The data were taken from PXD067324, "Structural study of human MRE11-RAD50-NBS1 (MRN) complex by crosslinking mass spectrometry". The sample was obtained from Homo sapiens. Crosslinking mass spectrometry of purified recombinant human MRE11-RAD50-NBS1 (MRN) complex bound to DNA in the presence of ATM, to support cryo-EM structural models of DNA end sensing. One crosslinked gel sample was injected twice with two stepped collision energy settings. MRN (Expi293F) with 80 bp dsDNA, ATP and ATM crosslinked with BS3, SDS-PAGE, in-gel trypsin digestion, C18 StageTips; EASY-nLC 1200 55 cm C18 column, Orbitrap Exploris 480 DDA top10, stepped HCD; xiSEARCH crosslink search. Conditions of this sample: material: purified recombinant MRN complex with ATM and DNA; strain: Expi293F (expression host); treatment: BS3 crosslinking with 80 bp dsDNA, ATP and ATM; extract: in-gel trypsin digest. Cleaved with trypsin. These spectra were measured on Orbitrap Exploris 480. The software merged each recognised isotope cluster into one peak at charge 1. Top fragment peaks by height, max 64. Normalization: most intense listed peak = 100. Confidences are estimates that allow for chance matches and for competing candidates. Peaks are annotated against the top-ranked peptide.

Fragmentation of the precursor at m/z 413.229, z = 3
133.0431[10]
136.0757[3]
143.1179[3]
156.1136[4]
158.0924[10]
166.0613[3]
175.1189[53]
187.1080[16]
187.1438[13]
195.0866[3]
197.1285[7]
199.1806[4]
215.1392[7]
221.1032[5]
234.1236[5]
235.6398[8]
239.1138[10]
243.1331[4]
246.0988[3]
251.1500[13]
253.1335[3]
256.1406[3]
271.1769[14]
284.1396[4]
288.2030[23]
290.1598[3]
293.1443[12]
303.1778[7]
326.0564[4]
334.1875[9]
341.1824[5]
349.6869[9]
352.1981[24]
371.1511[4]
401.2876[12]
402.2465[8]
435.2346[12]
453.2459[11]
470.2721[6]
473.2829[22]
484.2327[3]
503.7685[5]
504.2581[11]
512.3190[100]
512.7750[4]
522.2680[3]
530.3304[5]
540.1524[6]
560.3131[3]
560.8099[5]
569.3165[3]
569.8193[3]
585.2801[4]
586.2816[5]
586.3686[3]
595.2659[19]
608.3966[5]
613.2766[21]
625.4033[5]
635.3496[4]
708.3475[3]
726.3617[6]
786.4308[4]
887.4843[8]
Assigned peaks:
175.1189: y1+ +R
288.2030: y2+ +L
401.2876: y3+ +L
512.3190: y4+ +E[Dehydrated]
625.4033: y5+ +L
215.1392: b2+ +TL
352.1981: b3+ +H
453.2459: b4+ +T
613.2766: b5+ +C[Carbamidomethyl]
726.3617: b6+ +L
158.0924: y1-NH3+
271.1769: y2-NH3+
197.1285: b2-H2O+
334.1875: b3-H2O+
435.2346: b4-H2O+
595.2659: b5-H2O+
708.3475: b6-H2O+
187.1438: a2+
585.2801: a5+
221.1032: internal-HT-H2O
239.1138: internal-HT
251.1500: internal-LH
133.0431: imm. C(cam)
Sequences that fit:
1. TLHTC[Carbamidomethyl]LE[Dehydrated]LLR, probable, 90%
PTMs: carbamidomethylation on C5 and dehydration on E7
Calculated monoisotopic mass: 1236.6649 Da
Bonds covered: 8 of 9
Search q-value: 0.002
Protein's organism: Homo sapiens
Precursor neutral mass: 1236.665 Da
Residues whose order the peaks leave open: T1-L2